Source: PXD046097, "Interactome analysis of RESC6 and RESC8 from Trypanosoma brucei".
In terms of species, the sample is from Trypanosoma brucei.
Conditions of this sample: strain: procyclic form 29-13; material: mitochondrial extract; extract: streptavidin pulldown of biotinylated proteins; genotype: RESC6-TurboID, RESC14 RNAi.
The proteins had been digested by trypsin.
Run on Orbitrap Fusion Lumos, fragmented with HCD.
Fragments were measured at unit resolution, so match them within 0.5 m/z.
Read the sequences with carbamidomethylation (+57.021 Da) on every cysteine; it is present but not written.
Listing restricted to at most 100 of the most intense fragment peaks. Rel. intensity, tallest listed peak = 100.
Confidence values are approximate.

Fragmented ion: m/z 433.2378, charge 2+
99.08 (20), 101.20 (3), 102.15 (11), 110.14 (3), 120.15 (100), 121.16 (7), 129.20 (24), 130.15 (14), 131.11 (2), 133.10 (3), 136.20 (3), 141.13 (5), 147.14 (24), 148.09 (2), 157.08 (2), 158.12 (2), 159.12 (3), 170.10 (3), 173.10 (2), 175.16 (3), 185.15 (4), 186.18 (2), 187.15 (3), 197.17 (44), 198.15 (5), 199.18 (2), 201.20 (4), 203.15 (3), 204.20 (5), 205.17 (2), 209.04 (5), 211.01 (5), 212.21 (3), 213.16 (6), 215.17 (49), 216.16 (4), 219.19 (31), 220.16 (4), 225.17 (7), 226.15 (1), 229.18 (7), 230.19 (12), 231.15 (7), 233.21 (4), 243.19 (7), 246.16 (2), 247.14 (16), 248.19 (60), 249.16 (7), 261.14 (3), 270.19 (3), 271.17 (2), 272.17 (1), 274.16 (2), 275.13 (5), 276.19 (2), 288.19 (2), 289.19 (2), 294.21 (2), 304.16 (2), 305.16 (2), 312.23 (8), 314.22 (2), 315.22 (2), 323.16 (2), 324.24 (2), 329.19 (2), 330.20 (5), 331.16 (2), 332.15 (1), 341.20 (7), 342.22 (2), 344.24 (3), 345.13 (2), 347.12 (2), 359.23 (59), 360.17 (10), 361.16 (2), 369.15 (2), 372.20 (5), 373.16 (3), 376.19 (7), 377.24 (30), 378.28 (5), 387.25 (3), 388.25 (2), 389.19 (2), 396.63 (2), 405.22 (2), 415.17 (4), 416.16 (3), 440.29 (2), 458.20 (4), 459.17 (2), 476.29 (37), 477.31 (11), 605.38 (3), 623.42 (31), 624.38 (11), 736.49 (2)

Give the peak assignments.
102.15 [a1], 120.15 [F immonium], 129.20 [y1-H2O], 147.14 [y1], 215.17 [a2], 225.17 [b2-H2O], 230.19 [y2-H2O], 243.19 [b2], 248.19 [y2], 359.23 [y3-H2O], 372.20 [b3-H2O], 377.24 [y3], 378.28 [y3 iso1], 476.29 [y4], 477.31 [y4 iso1], 605.38 [y5-H2O], 623.42 [y5], 624.38 [y5 iso1]

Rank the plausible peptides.
ELFVETK 0.99

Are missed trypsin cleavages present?
Zero.